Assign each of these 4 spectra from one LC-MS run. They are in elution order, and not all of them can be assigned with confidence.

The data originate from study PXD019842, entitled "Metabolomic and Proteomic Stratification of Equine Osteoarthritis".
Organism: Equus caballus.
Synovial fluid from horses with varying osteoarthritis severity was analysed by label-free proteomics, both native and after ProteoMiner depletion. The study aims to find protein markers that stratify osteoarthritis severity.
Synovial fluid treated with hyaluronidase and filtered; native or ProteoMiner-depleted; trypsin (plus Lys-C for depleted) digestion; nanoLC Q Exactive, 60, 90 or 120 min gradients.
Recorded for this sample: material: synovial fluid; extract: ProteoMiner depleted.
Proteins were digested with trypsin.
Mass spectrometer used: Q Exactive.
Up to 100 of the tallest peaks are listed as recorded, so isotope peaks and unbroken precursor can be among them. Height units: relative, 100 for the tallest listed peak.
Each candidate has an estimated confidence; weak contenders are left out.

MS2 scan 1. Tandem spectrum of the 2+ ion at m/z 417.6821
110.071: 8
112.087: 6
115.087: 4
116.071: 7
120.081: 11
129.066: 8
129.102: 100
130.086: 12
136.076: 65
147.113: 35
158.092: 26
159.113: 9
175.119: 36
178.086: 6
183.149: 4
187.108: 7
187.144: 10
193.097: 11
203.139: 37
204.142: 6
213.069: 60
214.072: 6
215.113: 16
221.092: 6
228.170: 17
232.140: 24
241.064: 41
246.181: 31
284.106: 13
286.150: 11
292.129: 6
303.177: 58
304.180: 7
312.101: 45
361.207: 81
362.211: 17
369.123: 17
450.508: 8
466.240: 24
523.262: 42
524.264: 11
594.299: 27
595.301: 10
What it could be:
* C[Pyro-carbamidomethyl]PAGYAGR 75%
* anything else 25%
Measured neutral mass: 833.350 Da
Annotation: y1 = 175.12 | y2 = 232.14 | y3 = 303.18 | y4 = 466.24 | y5 = 523.26 | y6 = 594.30 | b2 = 241.06 | b3 = 312.10 | b4 = 369.12 | y1-NH3 = 158.09 | y2-NH3 = 215.11 | y3-NH3 = 286.15 | a2 = 213.07 | a3 = 284.11 | int. AG = 129.07 | int. GY-CO = 193.10 | int. GY = 221.09 | int. AGY = 292.13 | imm(R-NH3) = 112.09 | imm(Y) = 136.08 | a2 iso1 = 214.07 | y3 iso1 = 304.18 | y5 iso1 = 524.26 | y6 iso1 = 595.30

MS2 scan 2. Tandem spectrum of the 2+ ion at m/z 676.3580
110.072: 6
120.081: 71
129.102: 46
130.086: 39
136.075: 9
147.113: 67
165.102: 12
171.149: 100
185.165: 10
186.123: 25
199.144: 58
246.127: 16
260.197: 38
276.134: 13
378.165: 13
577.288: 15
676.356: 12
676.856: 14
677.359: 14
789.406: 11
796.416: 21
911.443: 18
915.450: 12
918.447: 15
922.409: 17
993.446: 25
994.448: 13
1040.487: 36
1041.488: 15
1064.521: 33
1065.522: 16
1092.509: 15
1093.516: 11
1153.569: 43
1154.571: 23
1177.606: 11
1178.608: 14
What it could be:
* VVIEDGTGEAVLK + a sodium ion in place of a proton (+21.982 Da) (site open) 90%
Measured neutral mass: 1350.701 Da
Annotation: y1 = 147.11 | y2 = 260.20 | y8 = 796.42 | y9 = 911.44 | y10 = 1040.49 | y11 = 1153.57 | y11^2 = 577.29 | b2 = 199.14 | b9 = 922.41 | b10 = 993.45 | b11 = 1092.51 | y1-H2O = 129.10 | y1-NH3 = 130.09 | a2 = 171.15 | a11 = 1064.52 | parent^2 = 676.36 | parent^2 iso1 = 676.86 | parent^2 iso2 = 677.36 | b10 iso1 = 994.45 | y10 iso1 = 1041.49 | a11 iso1 = 1065.52 | b11 iso1 = 1093.52 | y11 iso1 = 1154.57

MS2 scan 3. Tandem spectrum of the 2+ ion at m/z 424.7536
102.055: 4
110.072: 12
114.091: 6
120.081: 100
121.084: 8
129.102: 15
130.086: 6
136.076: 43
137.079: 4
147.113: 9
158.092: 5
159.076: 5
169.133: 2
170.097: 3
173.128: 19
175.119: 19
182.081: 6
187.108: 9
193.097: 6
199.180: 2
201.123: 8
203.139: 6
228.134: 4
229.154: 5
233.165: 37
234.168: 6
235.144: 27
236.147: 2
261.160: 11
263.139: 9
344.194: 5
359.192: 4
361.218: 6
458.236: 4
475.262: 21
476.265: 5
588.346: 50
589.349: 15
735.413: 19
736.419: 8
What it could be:
* LFLNSVR 99%
Intensity explained: 62%
Measured neutral mass: 847.493 Da
Residues whose order the peaks leave open: S5-V6
Annotation: y1 = 175.12 | y3 = 361.22 | y4 = 475.26 | y5 = 588.35 | y6 = 735.41 | b2 = 261.16 | y1-NH3 = 158.09 | y3-NH3 = 344.19 | y4-NH3 = 458.24 | a2 = 233.17 | int. SV = 187.11 | int. LN = 228.13 | imm(F) = 120.08 | imm(F) iso1 = 121.08 | a2 iso1 = 234.17 | y4 iso1 = 476.27 | y5 iso1 = 589.35 | y6 iso1 = 736.42

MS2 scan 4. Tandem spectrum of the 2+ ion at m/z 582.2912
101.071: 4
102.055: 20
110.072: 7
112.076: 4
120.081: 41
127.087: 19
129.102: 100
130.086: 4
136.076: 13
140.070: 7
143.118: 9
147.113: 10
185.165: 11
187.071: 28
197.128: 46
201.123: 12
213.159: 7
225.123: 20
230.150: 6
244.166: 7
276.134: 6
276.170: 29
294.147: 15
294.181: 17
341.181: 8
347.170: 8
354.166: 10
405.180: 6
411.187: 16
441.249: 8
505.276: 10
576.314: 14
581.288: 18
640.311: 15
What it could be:
* Q[Ammonia-loss]LEGLAFQM[Oxidation]K 70%
* anything else 30%
Measured neutral mass: 1162.568 Da
Annotation: y1 = 147.11 | y2 = 294.15 | y5 = 640.31 | b2 = 225.12 | b3 = 354.17 | b4 = 411.19 | y1-H2O = 129.10 | y1-NH3 = 130.09 | y2-CH4SO = 230.15 | y3-NH3 = 405.18 | y4-CH4SO = 505.28 | y5-CH4SO = 576.31 | a2 = 197.13 | int. AFQ = 347.17 | imm(Q) = 101.07 | imm(E) = 102.06 | imm(F) = 120.08